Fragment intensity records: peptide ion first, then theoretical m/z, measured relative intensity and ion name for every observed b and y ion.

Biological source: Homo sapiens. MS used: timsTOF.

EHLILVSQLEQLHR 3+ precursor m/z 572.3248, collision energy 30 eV
267.109 = 127 "b2"
312.178 = 222 "y2"
341.685 = 810 "y5²⁺"
380.193 = 481 "b3"
396.734 = 111 "b7²⁺"
398.227 = 799 "y6²⁺"
425.262 = 291 "y3"
462.257 = 275 "y7²⁺"
493.277 = 709 "b4"
517.306 = 629 "b9²⁺"
553.320 = 492 "y4"
555.307 = 386 "y9²⁺"
606.361 = 789 "b5"
611.849 = 291 "y10²⁺"
682.363 = 614 "y5"
705.429 = 323 "b6"
724.933 = 878 "y12²⁺"
792.461 = 349 "b7"
793.462 = 238 "y13²⁺"
795.447 = 1000 "y6"
920.520 = 138 "b8"
923.506 = 667 "y7"
1010.538 = 164 "y8"
1109.606 = 148 "y9"
1222.690 = 296 "y10"

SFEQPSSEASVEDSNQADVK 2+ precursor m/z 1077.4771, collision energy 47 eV
235.108 = 1000 "b2"
246.181 = 610 "y2"
364.150 = 340 "b3"
492.209 = 460 "b4"
589.262 = 490 "b5"
674.347 = 110 "y6"
876.406 = 270 "y8"
892.368 = 500 "b8"
1005.448 = 230 "y9"
1050.438 = 100 "b10"
1104.517 = 280 "y10"
1191.549 = 320 "y11"
1393.575 = 640 "b13"

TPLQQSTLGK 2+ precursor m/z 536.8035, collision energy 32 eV
204.134 = 314 "y2"
312.192 = 407 "b3"
317.218 = 646 "y3"
418.266 = 1000 "y4"
633.357 = 491 "y6"
869.473 = 425 "b8"

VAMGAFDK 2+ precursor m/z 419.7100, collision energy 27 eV
262.140 = 359 "y2"
409.208 = 459 "y3"
480.245 = 488 "y4"
537.267 = 909 "y5"
668.307 = 607 "y6"
739.344 = 1000 "y7"

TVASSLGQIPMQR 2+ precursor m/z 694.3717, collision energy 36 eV
201.123 = 221 "b2"
303.178 = 290 "y2"
359.193 = 284 "b4"
446.225 = 208 "b5"
531.271 = 1000 "y4"
559.309 = 323 "b6"
644.355 = 248 "y5"
772.413 = 91 "y6"
829.435 = 393 "y7"
857.473 = 202 "b9"
942.519 = 254 "y8"
1029.551 = 160 "y9"
1116.583 = 202 "y10"
1187.620 = 242 "y11"

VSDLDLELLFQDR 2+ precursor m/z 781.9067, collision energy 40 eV
290.146 = 574 "y2"
302.135 = 487 "b3"
418.204 = 452 "y3"
530.246 = 478 "b5"
565.273 = 617 "y4"
643.330 = 235 "b6"
678.357 = 391 "y5"
772.372 = 1000 "b7"
791.441 = 696 "y6"
920.484 = 496 "y7"
998.540 = 374 "b9"
1033.568 = 504 "y8"
1148.595 = 469 "y9"
1463.738 = 304 "y12"

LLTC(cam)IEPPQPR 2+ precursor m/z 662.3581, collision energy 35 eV
227.175 = 388 "b2"
272.172 = 278 "y2"
328.223 = 357 "b3"
488.254 = 208 "b4"
497.283 = 784 "y4"
594.336 = 1000 "y5"
601.338 = 196 "b5"
723.378 = 35 "y6"
836.462 = 235 "y7"
924.486 = 220 "b8"
996.493 = 204 "y8"
1097.541 = 35 "y9"
1210.625 = 129 "y10"

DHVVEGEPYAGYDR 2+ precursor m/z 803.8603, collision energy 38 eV
253.093 = 1000 "b2"
352.162 = 730 "b3"
451.230 = 650 "b4"
453.209 = 540 "y3"
510.231 = 730 "y4"
580.273 = 500 "b5"
581.268 = 430 "y5"
637.294 = 910 "b6"
744.331 = 540 "y6"
766.337 = 390 "b7"
841.384 = 910 "y7"
1027.448 = 180 "y9"
1156.491 = 500 "y10"
1255.559 = 530 "y11"
1354.627 = 530 "y12"

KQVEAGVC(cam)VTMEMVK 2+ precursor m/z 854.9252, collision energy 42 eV
485.272 = 699 "b4"
506.264 = 549 "y4"
637.305 = 575 "y5"
712.399 = 1000 "b7"
738.352 = 345 "y6"
837.421 = 628 "y7"
1224.578 = 805 "y11"

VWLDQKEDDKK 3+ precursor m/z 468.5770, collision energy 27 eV
275.208 = 981 "y2"
286.155 = 943 "b2"
445.733 = 1000 "y7²⁺"
503.246 = 886 "y8²⁺"
505.262 = 581 "y4"
559.788 = 762 "y9²⁺"
634.304 = 933 "y5"
652.828 = 695 "y10²⁺"
762.399 = 352 "y6"
1005.485 = 324 "y8"

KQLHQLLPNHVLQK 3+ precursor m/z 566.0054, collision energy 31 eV
254.156 = 689 "b4²⁺"
257.161 = 426 "b2"
275.171 = 387 "y2"
318.185 = 904 "b5²⁺"
370.245 = 220 "b3"
374.727 = 942 "b6²⁺"
388.255 = 234 "y3"
418.243 = 723 "y7²⁺"
431.269 = 479 "b7²⁺"
487.324 = 148 "y4"
507.304 = 483 "b4"
536.817 = 517 "b9²⁺"
595.356 = 703 "y10²⁺"
605.346 = 196 "b10²⁺"
624.383 = 354 "y5"
635.362 = 411 "b5"
654.880 = 383 "b11²⁺"
663.886 = 545 "y11²⁺"
711.422 = 631 "b12²⁺"
720.428 = 48 "y12²⁺"
738.426 = 306 "y6"
748.446 = 517 "b6"
784.457 = 641 "y13²⁺"
835.478 = 1000 "y7"
861.531 = 464 "b7"
948.562 = 278 "y8"
1061.647 = 311 "y9"
1072.626 = 474 "b9"

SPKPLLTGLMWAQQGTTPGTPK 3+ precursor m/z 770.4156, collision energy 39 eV
244.166 = 467 "y2"
313.187 = 196 "b3"
369.231 = 234 "b7²⁺"
454.284 = 636 "b9²⁺"
499.287 = 738 "y5"
507.764 = 346 "y10²⁺"
523.324 = 888 "b5"
600.335 = 645 "y6"
636.408 = 486 "b6"
701.383 = 486 "y7"
758.385 = 93 "y14²⁺"
758.404 = 346 "y8"
794.477 = 1000 "b8"
886.463 = 682 "y9"
905.980 = 673 "b17²⁺"
907.561 = 346 "b9"
950.503 = 234 "y18²⁺"
983.017 = 589 "b19²⁺"
1014.521 = 355 "y10"
1038.602 = 682 "b10"
1063.077 = 561 "y20²⁺"
1085.559 = 93 "y11"
1271.638 = 187 "y12"

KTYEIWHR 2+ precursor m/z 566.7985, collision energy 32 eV
312.178 = 434 "y2"
393.213 = 376 "b3"
498.257 = 310 "y3"
522.256 = 217 "b4"
611.341 = 243 "y4"
635.340 = 230 "b5"
740.384 = 473 "y5"
903.447 = 1000 "y6"
958.478 = 296 "b7"
1004.495 = 925 "y7"

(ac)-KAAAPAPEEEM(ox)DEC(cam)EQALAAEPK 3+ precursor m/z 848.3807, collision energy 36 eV
373.208 = 397 "y3"
384.224 = 397 "b4"
444.245 = 324 "y4"
515.282 = 702 "y5"
558.771 = 60 "y10²⁺"
592.269 = 232 "b11²⁺"
623.293 = 517 "y11²⁺"
628.366 = 960 "y6"
649.782 = 887 "b12²⁺"
680.806 = 708 "y12²⁺"
699.404 = 1000 "y7"
778.409 = 265 "b8"
827.462 = 523 "y8"
858.840 = 371 "b15²⁺"
956.505 = 331 "y9"
958.388 = 311 "b17²⁺"
1050.448 = 643 "b19²⁺"
1085.967 = 490 "b20²⁺"
1116.535 = 166 "y10"
1151.496 = 344 "y21²⁺"
1183.530 = 152 "b11"
1245.578 = 292 "y11"
1298.557 = 298 "b12"
1360.605 = 66 "y12"